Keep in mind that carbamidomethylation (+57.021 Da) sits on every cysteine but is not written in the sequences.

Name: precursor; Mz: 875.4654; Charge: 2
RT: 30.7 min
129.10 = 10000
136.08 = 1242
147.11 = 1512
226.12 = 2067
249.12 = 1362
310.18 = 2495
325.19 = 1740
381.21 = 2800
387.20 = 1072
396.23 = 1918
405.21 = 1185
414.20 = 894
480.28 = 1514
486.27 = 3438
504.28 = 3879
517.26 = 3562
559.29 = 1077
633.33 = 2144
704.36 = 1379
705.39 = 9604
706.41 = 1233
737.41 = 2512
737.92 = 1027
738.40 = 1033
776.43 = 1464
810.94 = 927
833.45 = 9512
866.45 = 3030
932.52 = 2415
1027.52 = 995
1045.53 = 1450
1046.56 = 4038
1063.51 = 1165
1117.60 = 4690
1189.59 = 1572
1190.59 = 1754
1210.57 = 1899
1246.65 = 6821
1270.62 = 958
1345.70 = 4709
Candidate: EFKVEANVGAPQVAYK - 99%
PTMs: none | Precursor error: +3.7 ppm | Backbone bonds with an ion: 14 of 15 | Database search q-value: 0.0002 | Protein match: Elongation factor G (fusA, B0MHE9) | Location: 463-478 | Protein's organism: Anaerostipes caccae | Order not fixed by the main ion series: P11-Q12
Ion assignments: {"129.10": "y1-H2O", "705.39": "y6", "833.45": "y8", "1246.65": "y12", "1345.70": "y13", "1117.60": "y11", "1046.56": "y10", "504.28": "b4", "486.27": "b4-H2O", "866.45": "precursor-H2O++", "381.21": "y3", "737.41": "y14++", "310.18": "y2", "932.52": "y9", "633.33": "b5", "226.12": "int. PQ", "396.23": "int. APQV", "325.19": "int. PQV", "480.28": "y4", "147.11": "y1", "776.43": "y7", "1045.53": "b10", "704.36": "b6", "249.12": "a2", "136.08": "Imm-Y", "405.21": "b3", "559.29": "int. PQVAY", "387.20": "b3-H2O", "1027.52": "b10-H2O", "810.94": "y15++", "414.20": "int. VEAN"}

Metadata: Species listed for the study: Anaerostipes caccae and Pseudoramibacter alactolyticus. Experimental condition: material: cells; time: mid-exponential phase. Enzyme: trypsin. Spectra were acquired by HCD fragmentation; the instrument was Q Exactive.